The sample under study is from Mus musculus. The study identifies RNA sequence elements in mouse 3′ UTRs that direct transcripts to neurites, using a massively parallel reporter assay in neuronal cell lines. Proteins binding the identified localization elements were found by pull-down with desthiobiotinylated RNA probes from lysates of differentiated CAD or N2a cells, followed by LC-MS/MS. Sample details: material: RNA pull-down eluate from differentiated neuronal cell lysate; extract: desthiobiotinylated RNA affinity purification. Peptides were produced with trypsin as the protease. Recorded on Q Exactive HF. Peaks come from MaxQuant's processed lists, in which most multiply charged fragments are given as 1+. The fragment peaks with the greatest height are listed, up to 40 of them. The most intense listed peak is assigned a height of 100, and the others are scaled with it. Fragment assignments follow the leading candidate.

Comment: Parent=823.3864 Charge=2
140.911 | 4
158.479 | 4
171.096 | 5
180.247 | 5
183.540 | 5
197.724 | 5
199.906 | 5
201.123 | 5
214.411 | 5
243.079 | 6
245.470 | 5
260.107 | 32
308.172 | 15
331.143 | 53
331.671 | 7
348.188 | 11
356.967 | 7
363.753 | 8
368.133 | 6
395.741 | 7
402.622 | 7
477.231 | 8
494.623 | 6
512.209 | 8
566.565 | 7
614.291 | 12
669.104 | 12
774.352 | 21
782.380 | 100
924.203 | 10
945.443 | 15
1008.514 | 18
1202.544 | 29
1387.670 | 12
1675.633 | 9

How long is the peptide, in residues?
The peptide is 14 residues long.

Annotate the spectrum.
- y3+ +NSK, 348.19
- y4+ +E, 477.23
- y5+ +H, 614.29
- y7+ +PA, 782.38
- y8+ +Y, 945.44
- y10+ +EQ, 1202.54
- b2+ +MQ, 260.11
- b3+ +A, 331.14
- b2-NH3+, 243.08

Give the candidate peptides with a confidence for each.
MQALEQYPAHENSK
Est. probability: 99%
Lower-ranked matches: nothing close

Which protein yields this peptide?
mRNA cap guanine-N(7) methyltransferase (Rnmt, Q9D0L8), residues 404 to 417.

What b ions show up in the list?
b2 and b3.

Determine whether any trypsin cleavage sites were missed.
No, none.

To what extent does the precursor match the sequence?
The m/z should be 823.3856 in theory, so the error is +1.0 ppm.